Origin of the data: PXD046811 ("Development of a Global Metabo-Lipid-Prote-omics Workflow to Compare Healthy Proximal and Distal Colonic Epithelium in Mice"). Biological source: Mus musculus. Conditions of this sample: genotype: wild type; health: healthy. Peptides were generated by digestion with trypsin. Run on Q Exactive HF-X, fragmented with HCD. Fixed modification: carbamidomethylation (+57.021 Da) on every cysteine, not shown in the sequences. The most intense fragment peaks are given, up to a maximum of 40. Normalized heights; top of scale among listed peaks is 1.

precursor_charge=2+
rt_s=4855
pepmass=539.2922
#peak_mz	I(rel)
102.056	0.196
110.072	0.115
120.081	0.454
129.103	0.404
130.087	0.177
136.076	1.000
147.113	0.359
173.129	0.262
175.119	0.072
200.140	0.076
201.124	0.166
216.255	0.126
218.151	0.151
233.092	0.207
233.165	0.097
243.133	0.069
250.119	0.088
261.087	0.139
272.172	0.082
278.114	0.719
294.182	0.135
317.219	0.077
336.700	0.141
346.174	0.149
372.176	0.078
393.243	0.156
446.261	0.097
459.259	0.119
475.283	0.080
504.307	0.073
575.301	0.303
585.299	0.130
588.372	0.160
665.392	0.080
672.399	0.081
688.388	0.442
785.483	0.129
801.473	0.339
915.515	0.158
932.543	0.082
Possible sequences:
1. KHNGVGGSPPK (60%)
Ion assignments: 110.072 imm. H | 129.103 y1-H2O | 130.087 y1-NH3 | 147.113 y1 | 575.301 b6-H2O